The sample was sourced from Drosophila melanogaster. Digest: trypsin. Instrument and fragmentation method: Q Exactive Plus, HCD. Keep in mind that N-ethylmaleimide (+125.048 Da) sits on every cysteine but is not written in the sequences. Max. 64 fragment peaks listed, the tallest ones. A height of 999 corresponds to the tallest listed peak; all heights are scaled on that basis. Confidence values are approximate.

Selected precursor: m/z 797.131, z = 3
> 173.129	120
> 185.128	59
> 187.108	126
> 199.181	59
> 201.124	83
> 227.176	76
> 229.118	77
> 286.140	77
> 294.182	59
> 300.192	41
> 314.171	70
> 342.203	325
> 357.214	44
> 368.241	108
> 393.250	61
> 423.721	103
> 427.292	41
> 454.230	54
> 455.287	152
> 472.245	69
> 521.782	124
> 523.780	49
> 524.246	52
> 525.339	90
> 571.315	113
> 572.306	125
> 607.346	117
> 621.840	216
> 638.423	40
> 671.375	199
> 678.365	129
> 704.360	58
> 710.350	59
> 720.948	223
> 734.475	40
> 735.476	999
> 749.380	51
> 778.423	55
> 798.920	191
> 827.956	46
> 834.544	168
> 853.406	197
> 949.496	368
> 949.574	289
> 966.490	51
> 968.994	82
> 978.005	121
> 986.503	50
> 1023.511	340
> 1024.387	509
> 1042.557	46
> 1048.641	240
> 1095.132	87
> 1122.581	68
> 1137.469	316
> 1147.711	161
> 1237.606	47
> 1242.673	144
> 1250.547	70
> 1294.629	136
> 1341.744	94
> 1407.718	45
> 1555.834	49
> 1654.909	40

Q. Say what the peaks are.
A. 185.13 -> y1, 525.34 -> y5, 638.42 -> y6, 735.48 -> y7, 368.24 -> y7++, 834.54 -> y8, 949.57 -> y9, 1048.64 -> y10, 1147.71 -> y11, 720.95 -> y14++, 1095.13 -> y20++, 201.12 -> b2, 949.50 -> b8, 523.78 -> b9++, 572.31 -> b10++, 1242.67 -> b11, 621.84 -> b11++, 1341.74 -> b12, 671.38 -> b12++, 1555.83 -> b14, 778.42 -> b14++, 1654.91 -> b15, 827.96 -> b15++, 393.25 -> b4-H2O, 173.13 -> a2, 294.18 -> PPV internal, 314.17 -> VVD internal, 607.35 -> PPVVVD internal, 749.38 -> PLR[Label:13C(6)15N(4)]DQE internal

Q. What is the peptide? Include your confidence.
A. SLPLR[Label:13C(6)15N(4)]DQEPPVVVDVPLGVIAR[Label:13C(6)15N(4)]
P(correct): 99%
Other contenders: none close